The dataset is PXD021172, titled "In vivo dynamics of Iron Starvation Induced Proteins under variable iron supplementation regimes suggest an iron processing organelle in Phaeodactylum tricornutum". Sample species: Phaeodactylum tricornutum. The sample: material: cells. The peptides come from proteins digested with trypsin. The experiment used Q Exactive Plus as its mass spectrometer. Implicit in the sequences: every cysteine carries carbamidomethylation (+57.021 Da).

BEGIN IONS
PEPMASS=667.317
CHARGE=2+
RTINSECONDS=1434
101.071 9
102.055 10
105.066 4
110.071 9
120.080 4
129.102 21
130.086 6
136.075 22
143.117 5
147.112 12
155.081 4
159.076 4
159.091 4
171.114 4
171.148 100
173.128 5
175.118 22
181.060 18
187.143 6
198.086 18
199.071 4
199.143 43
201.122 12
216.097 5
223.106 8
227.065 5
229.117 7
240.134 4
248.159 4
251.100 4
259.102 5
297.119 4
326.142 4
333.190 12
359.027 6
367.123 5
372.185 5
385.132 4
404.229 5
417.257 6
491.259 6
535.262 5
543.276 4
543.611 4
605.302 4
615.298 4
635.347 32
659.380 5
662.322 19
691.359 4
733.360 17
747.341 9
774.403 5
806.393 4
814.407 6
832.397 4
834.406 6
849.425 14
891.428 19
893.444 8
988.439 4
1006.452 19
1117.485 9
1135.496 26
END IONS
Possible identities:
1. VVEDGTAGNSAWK, 0.90
PTMs: none
Protein: Uncharacterized protein (PHATR_46709, B5Y3J3)
Position in protein: 864-876
Precursor neutral mass: 1332.619 Da
Residues the ladder does not order: none
Fragment annotation: 102.055 imm. E, 129.102 y1-18, 130.086 y1-17, 147.112 y1, 159.076 internal GT, 159.091 imm. W, 171.148 a2, 199.143 b2, 201.122 internal VE-28, 229.117 internal VE, 259.102 internal GNS, 333.190 y2, 404.229 y3, 491.259 y4, 605.302 y5, 662.322 y6, 733.360 y7, 834.406 y8, 891.428 y9, 988.439 y10-18, 1006.452 y10, 1117.485 y11-18, 1135.496 y11